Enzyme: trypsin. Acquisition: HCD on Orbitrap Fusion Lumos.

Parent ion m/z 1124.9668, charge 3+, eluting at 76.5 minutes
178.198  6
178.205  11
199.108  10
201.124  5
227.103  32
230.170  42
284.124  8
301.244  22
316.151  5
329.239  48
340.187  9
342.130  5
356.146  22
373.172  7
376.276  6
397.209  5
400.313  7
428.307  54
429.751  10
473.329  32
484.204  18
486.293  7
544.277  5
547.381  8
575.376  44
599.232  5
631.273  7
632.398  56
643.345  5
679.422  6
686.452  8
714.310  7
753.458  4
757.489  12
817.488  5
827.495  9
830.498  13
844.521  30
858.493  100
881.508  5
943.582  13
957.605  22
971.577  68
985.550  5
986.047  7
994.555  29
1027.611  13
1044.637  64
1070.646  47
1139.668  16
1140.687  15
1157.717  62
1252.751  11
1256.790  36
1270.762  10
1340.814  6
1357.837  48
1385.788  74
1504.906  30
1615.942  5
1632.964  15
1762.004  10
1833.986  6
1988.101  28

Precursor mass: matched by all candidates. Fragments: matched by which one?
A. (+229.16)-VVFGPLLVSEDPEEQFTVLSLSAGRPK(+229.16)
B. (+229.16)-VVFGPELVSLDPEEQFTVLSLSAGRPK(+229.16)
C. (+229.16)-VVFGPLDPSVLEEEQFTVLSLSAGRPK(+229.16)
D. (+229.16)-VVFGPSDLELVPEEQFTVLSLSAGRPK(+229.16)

(+229.16)-VVFGPELVSLDPEEQFTVLSLSAGRPK(+229.16), option B.

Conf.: almost certain
Explained peaks:
376.28 y1
473.33 y2
686.45 y4
757.49 y5
844.52 y6
957.61 y7
1044.64 y8
1157.72 y9
1256.79 y10
1357.84 y11
679.42 y11 2+
1504.91 y12
1632.96 y13
1762.00 y14
881.51 y14 2+
1988.10 y16
994.56 y16 2+
329.24 b1
428.31 b2
575.38 b3
632.40 b4
858.49 b6
971.58 b7
1070.65 b8
1270.76 b10
1385.79 b11
827.50 y6-NH3
1027.61 y8-NH3
1140.69 y9-NH3
1340.81 y11-NH3
1615.94 y13-NH3
985.55 y16-H2O 2+
986.05 y16-NH3 2+
1139.67 b9-H2O
1252.75 b10-H2O
301.24 a1
400.31 a2
547.38 a3
830.50 a6
943.58 a7
199.11 int PE-CO
201.12 int SL
227.10 int PE
284.12 int GPE
316.15 int SLD
340.19 int PEL
342.13 int DPE
356.15 int PEE
397.21 int GPEL
484.20 int PEEQ
631.27 int PEEQF
230.17 tag ion